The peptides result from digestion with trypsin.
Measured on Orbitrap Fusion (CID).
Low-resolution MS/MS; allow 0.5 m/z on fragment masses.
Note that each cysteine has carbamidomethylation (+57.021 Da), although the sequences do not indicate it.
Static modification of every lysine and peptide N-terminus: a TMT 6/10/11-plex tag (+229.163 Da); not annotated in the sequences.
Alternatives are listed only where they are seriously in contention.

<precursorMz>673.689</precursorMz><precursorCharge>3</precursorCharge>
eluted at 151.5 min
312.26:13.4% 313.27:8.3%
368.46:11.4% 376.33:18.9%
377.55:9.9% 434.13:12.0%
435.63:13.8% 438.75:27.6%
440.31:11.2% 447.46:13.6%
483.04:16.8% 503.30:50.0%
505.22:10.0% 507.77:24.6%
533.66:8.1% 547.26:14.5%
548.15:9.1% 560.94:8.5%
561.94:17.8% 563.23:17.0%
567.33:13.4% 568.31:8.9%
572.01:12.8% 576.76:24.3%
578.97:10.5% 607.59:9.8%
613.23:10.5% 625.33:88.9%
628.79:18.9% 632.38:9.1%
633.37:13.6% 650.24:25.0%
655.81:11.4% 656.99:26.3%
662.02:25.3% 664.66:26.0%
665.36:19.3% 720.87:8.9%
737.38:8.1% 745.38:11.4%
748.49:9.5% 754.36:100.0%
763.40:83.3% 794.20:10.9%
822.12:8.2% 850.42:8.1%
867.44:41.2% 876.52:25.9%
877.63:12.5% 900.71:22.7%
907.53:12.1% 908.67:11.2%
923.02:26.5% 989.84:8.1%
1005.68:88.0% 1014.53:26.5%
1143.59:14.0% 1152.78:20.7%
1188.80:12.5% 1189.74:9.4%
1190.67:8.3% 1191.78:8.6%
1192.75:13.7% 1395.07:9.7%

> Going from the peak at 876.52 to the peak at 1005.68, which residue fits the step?
A gap of 129.16 fits glutamate (E), residue mass 129.04.

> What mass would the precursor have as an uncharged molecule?
Result 2018.045 Da; calc: (m/z − 1.00728) × 3.

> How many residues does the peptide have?
It has 15 residues.

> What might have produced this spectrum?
{"FADSILEFLEGQQHR": "99%"}

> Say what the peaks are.
mz,ion
312.26,y2
434.13,y7++
440.31,y3
503.30,b7++
507.77,y8++
563.23,b3 or y9-H2O++
568.31,y4
576.76,b8++
625.33,y5
628.79,y10++
633.37,b9++
650.24,b4
737.38,y6-NH3
745.38,b5-H2O
754.36,y6
763.40,b5
822.12,y14++
850.42,y7-NH3
867.44,y7
876.52,b6
877.63,b6 isotope
923.02,b14++
1005.68,b7
1014.53,y8
1143.59,y9